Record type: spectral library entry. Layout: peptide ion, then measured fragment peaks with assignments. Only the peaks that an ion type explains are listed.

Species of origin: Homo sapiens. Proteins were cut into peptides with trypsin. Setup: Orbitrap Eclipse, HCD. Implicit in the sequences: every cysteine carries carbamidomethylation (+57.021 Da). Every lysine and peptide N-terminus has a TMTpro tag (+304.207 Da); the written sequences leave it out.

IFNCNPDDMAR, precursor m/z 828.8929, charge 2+
120.081(36) immonium F
158.092(63) y_1-NH3+
175.119(415) y_1+
203.085(38) internal MA
229.129(107) y_2-NH3+
246.156(64) y_2+
247.075(40) internal DM
262.119(42) internal FN
275.081(83) internal NC
305.214(269) whole tag
328.114(240) internal PDD
360.170(66) y_3-NH3+
377.196(999) y_3+
390.303(278) a_1+
418.299(376) b_1+
422.149(46) internal FNC
442.157(42) internal NPDD
459.154(52) internal PDDM
475.197(68) y_4-NH3+
492.224(684) y_4+
530.192(52) internal PDDMA
536.192(38) internal FNCN
565.367(99) b_2+
590.224(55) y_5-NH3+
679.410(98) b_3+
687.276(102) y_6-NH3+
704.303(255) y_6+
801.319(126) y_7-NH3+
811.444(46) a_4+
818.346(82) y_7+
839.440(47) b_4+
953.482(100) b_5+
978.377(82) y_8+
1075.391(56) y_9-NH3+
1092.418(98) y_9+
1239.487(195) y_10+
1280.591(35) b_8+
How sure: secure

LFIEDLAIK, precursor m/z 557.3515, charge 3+
120.080(94) immonium F
157.133(57) internal LA-CO
185.128(17) internal LA
201.123(45) internal DL-CO
215.138(17) internal IE-CO
227.066(97) internal ED-H2O
229.118(46) internal DL
243.133(33) internal IE
245.076(76) internal ED
300.155(16) internal DLA
305.214(86) whole tag
340.150(17) internal IED-H2O
358.160(81) internal IED
390.303(77) a_1+
418.298(386) b_1+
451.319(842) y_1+
537.372(49) a_2+
564.403(443) y_2+
565.366(706) b_2+
635.440(267) y_3+
650.455(32) a_3+
678.450(403) b_3+
807.493(139) b_4+
863.550(23) y_5+
922.519(999) b_5+
1035.601(67) b_6+
1106.641(37) b_7+
How sure: secure

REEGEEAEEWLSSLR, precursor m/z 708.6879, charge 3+
158.092(128) y_1-NH3+
159.091(589) immonium W
175.118(801) y_1+
201.123(121) internal LS
271.176(163) y_2-NH3+
305.213(214) whole tag
360.203(242) b_3++
375.234(175) y_3+
453.234(244) b_5++
462.265(653) y_4+
517.755(445) b_6++
553.274(229) b_7++
573.329(114) b_2-NH3+
575.349(568) y_5+
617.795(511) b_8++
682.315(999) b_9++
702.683(313) precursor-H2O+++
759.391(176) b_4-NH3+
761.427(622) y_6+
775.355(509) b_10++
831.897(216) b_11++
888.434(175) b_5-NH3+
890.469(544) y_7+
1017.474(119) b_6-NH3+
1019.510(280) y_8+
1090.546(425) y_9+
1219.588(218) y_10+
1363.621(238) b_9+
1405.652(286) y_12+
How sure: secure